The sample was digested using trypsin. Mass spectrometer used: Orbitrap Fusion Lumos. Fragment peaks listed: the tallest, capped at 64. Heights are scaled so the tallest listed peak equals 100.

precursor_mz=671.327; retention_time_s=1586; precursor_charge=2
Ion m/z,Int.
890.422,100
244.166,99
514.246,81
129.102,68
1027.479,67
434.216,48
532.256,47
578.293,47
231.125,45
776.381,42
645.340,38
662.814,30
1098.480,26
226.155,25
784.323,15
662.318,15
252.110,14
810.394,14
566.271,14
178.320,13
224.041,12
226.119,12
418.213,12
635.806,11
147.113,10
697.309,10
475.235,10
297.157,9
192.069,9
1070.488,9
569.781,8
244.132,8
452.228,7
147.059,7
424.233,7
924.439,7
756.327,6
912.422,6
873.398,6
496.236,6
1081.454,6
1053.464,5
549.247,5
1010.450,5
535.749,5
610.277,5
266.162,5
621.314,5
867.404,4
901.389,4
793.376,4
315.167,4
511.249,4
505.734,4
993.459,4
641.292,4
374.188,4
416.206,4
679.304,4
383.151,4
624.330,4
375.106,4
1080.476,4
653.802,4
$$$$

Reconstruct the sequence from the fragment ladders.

The precursor, m/z 671.327 with charge state 2+, has neutral mass 1340.639 Da.

y ions read from the C-terminal end; the starting point is water plus a proton (19.018):
y1 147.113: +128.095 = K
y2 244.166: +97.053 = P
y3 418.213: +174.047 = C(+71.04)
y4 475.235: +57.022 = G
y5 532.256: +57.021 = G
y6 645.340: +113.084 = L/I
y7 776.381: +131.041 = M
y8 890.422: +114.041 = N
y9 1027.479: +137.057 = H
Delta mass, final y ion to intact peptide (MH+): 314.17 = maybe K + W; order not shown

Stepping through the b ions from the N-terminus, beginning from a proton (1.007):
b 315.167: +314.160 = maybe K + W; order not shown
b 452.228: +137.061 = H
b 566.271: +114.043 = N
b 697.309: +131.038 = M
b 810.394: +113.085 = L/I
b 924.439: +114.045 = a mass that would fit N, or G + G
b 1098.480: +174.041 = C(+71.04)
Step from the final b ion to the whole peptide (MH+ - H2O): 225.16 = maybe K + P; order not shown

The steps fix {314.160}HNMLGGC[+71.0371]PK, where a mass stands for residues that they leave open. L stands for leucine or isoleucine, which have the same mass.

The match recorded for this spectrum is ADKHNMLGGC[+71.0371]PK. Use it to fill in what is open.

314.160: ADK, 314.159 by calculation
Total: 1340.633 Da calculated, 1340.639 Da from the precursor.

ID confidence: very strong, 99%
Identified fragments: 890.422: y8, 244.166: y2, 514.246: y9(2+), 129.102: y1-H2O, 1027.479: y9, 434.216: b8(2+), 532.256: y5, 578.293: y10(2+), 776.381: y7, 645.340: y6, 662.814: parent-NH3(2+), 1098.480: b10, 226.155: y2-H2O, 662.318: parent-H2O(2+), 252.110: HN internal, 810.394: b7, 566.271: b5, 418.213: y3, 635.806: y11(2+), 147.113: y1, 697.309: b6, 475.235: y4, 297.157: b3-H2O, 1070.488: a10, 569.781: y10-NH3(2+), 244.132: DK internal, 452.228: b4, 424.233: a4, 924.439: b9, 873.398: y8-NH3, 496.236: HNML internal, 1081.454: b10-NH3, 549.247: b5-NH3, 1010.450: y9-NH3, 266.162: KH internal, 793.376: b7-NH3, 315.167: b3, 511.249: KHNM internal, 505.734: y9-NH3(2+), 679.304: b6-H2O, 383.151: HNM internal, 1080.476: b10-H2O